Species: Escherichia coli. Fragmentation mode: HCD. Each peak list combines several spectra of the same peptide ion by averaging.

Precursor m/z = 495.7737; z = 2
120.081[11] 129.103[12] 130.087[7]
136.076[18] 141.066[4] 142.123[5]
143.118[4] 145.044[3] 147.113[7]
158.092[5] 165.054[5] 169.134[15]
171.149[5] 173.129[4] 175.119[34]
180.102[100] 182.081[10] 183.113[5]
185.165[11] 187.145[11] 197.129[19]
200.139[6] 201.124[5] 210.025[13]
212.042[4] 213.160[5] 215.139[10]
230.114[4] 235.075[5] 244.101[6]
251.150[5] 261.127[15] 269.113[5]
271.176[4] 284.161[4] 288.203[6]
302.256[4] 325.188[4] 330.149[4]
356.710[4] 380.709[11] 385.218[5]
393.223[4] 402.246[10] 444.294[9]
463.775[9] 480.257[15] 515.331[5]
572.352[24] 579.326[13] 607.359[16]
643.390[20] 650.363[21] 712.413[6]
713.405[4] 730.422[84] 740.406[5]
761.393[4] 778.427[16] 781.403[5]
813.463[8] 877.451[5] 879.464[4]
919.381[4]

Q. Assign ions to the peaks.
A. y1 +R 175.119, y2 +I 288.203, y3 +N 402.246, y4 +I 515.331, y5 +G 572.352, y6 +A 643.390, y7 +S 730.422, y8 +M[Oxidation] 877.451, b2 +LM[Oxidation] 261.127, y1-NH3 158.092, y2-NH3 271.176, y3-NH3 385.218, y7-H2O 712.413, y7-H2O(2+) 356.710, y8-CH4SO 813.463, b2-CH4SO 197.129, b3-CH4SO 284.161, b3-H2O 330.149, parent-CH4SO(2+) 463.775, y7-H2O 13C 713.405

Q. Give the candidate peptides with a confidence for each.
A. LM[Oxidation]SAGINIR, high, 99%

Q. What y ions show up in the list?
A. y1, y2, y3, y4, y5, y6, y7 and y8.